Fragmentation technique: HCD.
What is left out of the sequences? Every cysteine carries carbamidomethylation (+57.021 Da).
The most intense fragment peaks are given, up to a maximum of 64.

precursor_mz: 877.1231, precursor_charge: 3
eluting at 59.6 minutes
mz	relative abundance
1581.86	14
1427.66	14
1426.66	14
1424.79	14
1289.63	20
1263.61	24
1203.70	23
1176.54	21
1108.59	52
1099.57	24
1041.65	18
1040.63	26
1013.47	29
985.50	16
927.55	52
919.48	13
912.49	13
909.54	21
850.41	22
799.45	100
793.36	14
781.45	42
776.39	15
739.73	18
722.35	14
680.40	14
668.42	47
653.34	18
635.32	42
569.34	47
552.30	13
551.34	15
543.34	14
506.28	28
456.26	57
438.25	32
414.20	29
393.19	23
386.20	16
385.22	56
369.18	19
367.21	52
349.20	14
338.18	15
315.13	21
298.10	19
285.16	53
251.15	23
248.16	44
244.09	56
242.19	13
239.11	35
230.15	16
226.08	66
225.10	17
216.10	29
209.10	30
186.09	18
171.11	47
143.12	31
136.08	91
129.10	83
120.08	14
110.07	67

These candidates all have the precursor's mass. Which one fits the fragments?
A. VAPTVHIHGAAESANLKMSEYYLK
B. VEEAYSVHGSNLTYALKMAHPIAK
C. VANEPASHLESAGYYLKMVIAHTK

C fits best.

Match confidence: 99%
Peaks accounted for: 110.07 -> Imm-H; 129.10 -> y1-H2O; 136.08 -> Imm-Y; 143.12 -> a2; 171.11 -> b2; 186.09 -> int AN; 209.10 -> int AH; 216.10 -> int SAG; 225.10 -> int SH; 226.08 -> int NE-H2O; 230.15 -> y2-H2O; 239.11 -> int HT; 242.19 -> int LK; 244.09 -> int NE; 248.16 -> y2; 251.15 -> int HL; 285.16 -> b3; 315.13 -> int ANE; 338.18 -> int SHL; 367.21 -> y3-H2O; 385.22 -> y3; 386.20 -> a4; 393.19 -> int PASH; 414.20 -> b4; 438.25 -> y4-H2O; 456.26 -> y4; 506.28 -> int PASHL; 551.34 -> y5-H2O; 569.34 -> y5; 635.32 -> int PASHLE; 668.42 -> y6; 781.45 -> y7-H2O; 799.45 -> y7; 909.54 -> y8-H2O; 912.49 -> y16++; 919.48 -> b9; 927.55 -> y8; 1040.63 -> y9; 1099.57 -> y20-H2O++; 1108.59 -> y20++; 1203.70 -> y10; 1263.61 -> b13; 1426.66 -> b14; 1427.66 -> b14 13C; 1581.86 -> y14